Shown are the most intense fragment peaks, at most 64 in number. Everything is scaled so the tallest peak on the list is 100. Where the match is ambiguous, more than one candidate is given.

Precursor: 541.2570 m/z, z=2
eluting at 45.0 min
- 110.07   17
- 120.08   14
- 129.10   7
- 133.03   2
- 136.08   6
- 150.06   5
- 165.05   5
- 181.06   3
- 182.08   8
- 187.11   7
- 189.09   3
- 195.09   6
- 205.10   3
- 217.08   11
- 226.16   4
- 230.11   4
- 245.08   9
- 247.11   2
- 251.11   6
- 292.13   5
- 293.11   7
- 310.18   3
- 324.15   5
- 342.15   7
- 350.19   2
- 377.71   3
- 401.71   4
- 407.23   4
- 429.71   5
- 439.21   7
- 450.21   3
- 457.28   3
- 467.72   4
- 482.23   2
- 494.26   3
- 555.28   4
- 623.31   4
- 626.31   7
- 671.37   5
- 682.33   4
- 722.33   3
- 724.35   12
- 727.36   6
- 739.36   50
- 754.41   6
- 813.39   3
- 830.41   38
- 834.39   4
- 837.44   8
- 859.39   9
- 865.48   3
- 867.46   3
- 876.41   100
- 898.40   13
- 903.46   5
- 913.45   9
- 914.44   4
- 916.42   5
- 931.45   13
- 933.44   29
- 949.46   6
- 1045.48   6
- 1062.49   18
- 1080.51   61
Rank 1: DELTESPKY, probability 0.90
Precursor mass error: +1.8 ppm | Share of listed intensity explained: 11% | Backbone bonds with an ion: 7 of 8 | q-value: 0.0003 | Precursor neutral mass: 1080.499 Da | Stretches of unproven order: D1-E2
Assignments:
Y immonium: 136.08
y1: 182.08
a2: 217.08
b2: 245.08
y2: 310.18
y3: 407.23
y4: 494.26
y5: 623.31
y6: 724.35
y7: 837.44

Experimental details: Sample from Homo sapiens. HLA class I immunopeptidomics of primary colorectal tumours was combined with matched RNA-seq. The aim was to find tumour-associated and aberrantly expressed tumour-specific antigens, and to test whether microsatellite-stable tumours are antigen poor compared with microsatellite-unstable ones. Each tumour gave one immunoprecipitation, injected twice. Sample conditions: material: primary tumor tissue (large intestine); clinical group: colorectal adenocarcinoma; extract: HLA class I peptides (W6/32 immunoprecipitation). Digestion: none; peptides measured without protease treatment. MS used: Orbitrap Ascend.